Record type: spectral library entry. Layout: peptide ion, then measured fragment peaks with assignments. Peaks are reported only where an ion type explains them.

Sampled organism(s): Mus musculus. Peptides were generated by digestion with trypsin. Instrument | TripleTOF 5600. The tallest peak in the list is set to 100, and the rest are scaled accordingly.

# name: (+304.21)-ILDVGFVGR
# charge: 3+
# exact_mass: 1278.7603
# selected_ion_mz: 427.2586
Product m/z, Abund [%], label
112.086, 6, immonium R-17
158.093, 23, y1-17
175.118, 31, y1
177.103, 22, internal-GF-28
205.095, 18, internal-GF
215.114, 20, y2-17
229.119, 13, internal-LD
232.139, 11, y2
272.122, 7, internal-DVG
304.165, 11, internal-VGF
314.187, 12, y3-17
331.209, 21, y3
418.291, 72, b1
419.190, 4, internal-DVGF
478.280, 22, y4
503.387, 3, a2
531.380, 14, b2
535.299, 100, y5
634.372, 26, y6
646.412, 40, b3
732.367, 3, y7-17
749.394, 21, y7
802.498, 3, b5
862.480, 3, y8
$$$$
Est. probability: 99%

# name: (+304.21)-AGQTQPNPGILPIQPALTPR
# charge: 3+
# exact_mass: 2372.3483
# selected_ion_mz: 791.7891
Product m/z, Abund [%], label
155.082, 12, internal-PG
169.098, 5, internal-PA
175.120, 3, y1
183.150, 11, internal-LP-28
184.107, 4, internal-PN-28
211.145, 7, internal-LP
212.104, 21, internal-PN
255.145, 6, y2-17
268.167, 12, internal-PGI
272.176, 5, y2
282.183, 3, internal-PAL
305.211, 4, whole tag
339.204, 11, internal-PIQ
366.177, 7, internal-PNPG
373.226, 3, y3
376.247, 15, b1
381.249, 3, internal-PGIL
383.228, 5, internal-PALT
433.267, 8, b2
533.336, 3, a3
557.344, 3, y5
561.325, 20, b3
620.379, 3, internal-PIQPAL
634.386, 3, a4
637.366, 4, y6-17
644.367, 9, b4-18
654.392, 29, y6
662.374, 14, b4
765.434, 2, y7-17
772.421, 10, b5-18
782.441, 7, y7
895.529, 7, y8
973.536, 4, a7
975.556, 2, y9-17
984.509, 3, b7-17
992.585, 100, y9
1001.531, 29, b7
1105.664, 16, y10
1138.558, 4, b9-17
1155.605, 9, b9
1218.759, 3, y11
1268.706, 2, b10
1275.781, 3, y12
1372.839, 9, y13
1381.764, 3, b11
$$$$
Est. probability: 99%

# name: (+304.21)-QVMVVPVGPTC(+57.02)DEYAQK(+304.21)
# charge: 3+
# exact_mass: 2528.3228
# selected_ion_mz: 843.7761
Product m/z, Abund [%], label
133.044, 13, immonium C(cam)
136.074, 11, immonium Y
305.209, 15, whole tag
387.096, 7, internal-C(+57.02)DE-18
405.107, 23, internal-C(+57.02)DE
405.276, 13, a1
433.266, 62, b1
451.325, 28, y1
504.341, 17, a2
532.333, 57, b2
562.354, 18, y2-17
635.389, 24, a3
650.412, 44, y3
663.386, 37, b3
708.352, 10, y9^2
762.433, 100, b4
813.489, 23, y4
833.515, 16, a5
834.902, 8, y12^2
861.506, 91, b5
942.528, 22, y5
958.553, 13, b6
1057.521, 8, y6
1057.643, 21, b7
1114.646, 22, b8
1312.739, 5, b10
1415.667, 11, y9
1472.728, 10, y10
$$$$
Est. probability: 99%

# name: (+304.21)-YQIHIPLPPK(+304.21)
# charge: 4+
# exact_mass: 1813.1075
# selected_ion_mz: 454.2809
Product m/z, Abund [%], label
110.071, 68, immonium H
136.076, 6, immonium Y
305.210, 24, whole tag
323.216, 11, y3^2
440.272, 13, a1
451.314, 33, y1
468.274, 35, b1
530.356, 4, y2-18
548.368, 9, y2
568.331, 9, a2
596.332, 81, b2
645.419, 3, y3
681.426, 18, a3
709.413, 100, b3
818.478, 16, a4
846.473, 53, b4
959.553, 20, b5
1056.611, 7, b6
1169.703, 9, b7
$$$$
Est. probability: 99%